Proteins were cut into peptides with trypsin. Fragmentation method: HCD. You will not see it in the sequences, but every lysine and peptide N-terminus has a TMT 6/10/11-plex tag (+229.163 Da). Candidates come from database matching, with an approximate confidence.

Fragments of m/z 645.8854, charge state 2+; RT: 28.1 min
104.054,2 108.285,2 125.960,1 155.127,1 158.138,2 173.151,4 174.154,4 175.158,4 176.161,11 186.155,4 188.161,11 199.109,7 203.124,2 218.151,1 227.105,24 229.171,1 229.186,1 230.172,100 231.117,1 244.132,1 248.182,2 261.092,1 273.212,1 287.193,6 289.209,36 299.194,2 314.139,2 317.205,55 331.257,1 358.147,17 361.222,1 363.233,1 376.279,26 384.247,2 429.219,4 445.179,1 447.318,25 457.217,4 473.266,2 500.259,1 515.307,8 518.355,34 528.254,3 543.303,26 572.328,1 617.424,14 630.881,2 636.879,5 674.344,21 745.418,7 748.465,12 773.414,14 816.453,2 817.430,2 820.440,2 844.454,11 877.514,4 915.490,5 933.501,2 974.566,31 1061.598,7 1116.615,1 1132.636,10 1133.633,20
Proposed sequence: SPEMVAAK [99%]
Intensity explained: 80%
Bonds covered: 7 of 7
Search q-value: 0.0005
Order not shown by the fragments: none
Matched peaks:
immonium M: 104.054
int PE-CO: 199.109
int MV-CO: 203.124
int PE: 227.105
intact tag: 230.172
int MV: 231.117
int EM: 261.092
a_1: 289.209
b_1: 317.205
int PEM: 358.147
y_1: 376.279
y_2: 447.318
int PEMV: 457.217
a_3: 515.307
y_3: 518.355
int PEMVA: 528.254
b_3: 543.303
y_4: 617.424
prec-H2O++: 636.879
b_4: 674.344
a_5: 745.418
y_5: 748.465
b_5: 773.414
a_6: 816.453
b_6: 844.454
y_6: 877.514
b_7: 915.490
y_7: 974.566